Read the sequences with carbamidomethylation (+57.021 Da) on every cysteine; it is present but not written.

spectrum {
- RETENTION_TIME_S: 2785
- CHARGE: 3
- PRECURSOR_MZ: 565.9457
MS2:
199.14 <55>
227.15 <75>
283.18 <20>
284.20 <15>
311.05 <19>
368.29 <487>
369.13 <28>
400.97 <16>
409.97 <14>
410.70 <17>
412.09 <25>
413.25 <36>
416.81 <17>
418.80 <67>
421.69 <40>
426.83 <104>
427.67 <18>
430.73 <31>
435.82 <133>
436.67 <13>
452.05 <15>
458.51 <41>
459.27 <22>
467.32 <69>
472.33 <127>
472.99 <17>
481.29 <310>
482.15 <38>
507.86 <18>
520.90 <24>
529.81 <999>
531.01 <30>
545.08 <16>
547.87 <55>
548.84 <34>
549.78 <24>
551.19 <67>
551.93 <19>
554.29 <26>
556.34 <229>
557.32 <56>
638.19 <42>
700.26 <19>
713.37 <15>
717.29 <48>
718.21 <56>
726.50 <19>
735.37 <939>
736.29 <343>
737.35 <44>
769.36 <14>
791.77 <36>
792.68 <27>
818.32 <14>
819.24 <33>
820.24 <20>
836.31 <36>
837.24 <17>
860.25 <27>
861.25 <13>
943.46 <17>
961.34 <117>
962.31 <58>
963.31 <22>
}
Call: LIDKETCTPGESFAK [very high, 99%]
From protein: Pacifastin domain-containing protein (PMACD_LOCUS7786, A0A821ST12)
Residues: 219-233
Peptide ends: one end was not made by the enzyme
Order not fixed by the main ion series: D3-C7, G10-K15
Annotation: y6 = 638.19, y7^2 +P = 368.29, y8 +T = 836.31, y8^2 = 418.80, y14^2 = 791.77, b2 +LI = 227.15, b7 = 860.25, b7^2 = 430.73, b8 +T = 961.34, b8^2 = 481.29, b9^2 +P = 529.81, b8-18^2 = 472.33, a2 = 199.14, y7 or y13^2 = 735.37, y8 13C = 837.24, b7 13C = 861.25, b8 13C = 962.31

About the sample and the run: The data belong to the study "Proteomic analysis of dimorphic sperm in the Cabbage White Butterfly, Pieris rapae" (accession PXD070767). Derived from Pieris rapae rapae. Sperm from ejaculatory duct separated by panning in PBS with protease inhibitor, pelleted; tryptic peptides on 50 cm PepMap C18, 240 min gradient, Orbitrap Fusion Lumos DDA positive mode, CID MS2; label-free quantification in Proteome Discoverer 2.4. The sample: health: wild-caught adult male. Digested with trypsin. Fragmentation by CID; spectra measured on Orbitrap Fusion Lumos. Low-resolution MS/MS; allow 0.5 m/z on fragment masses.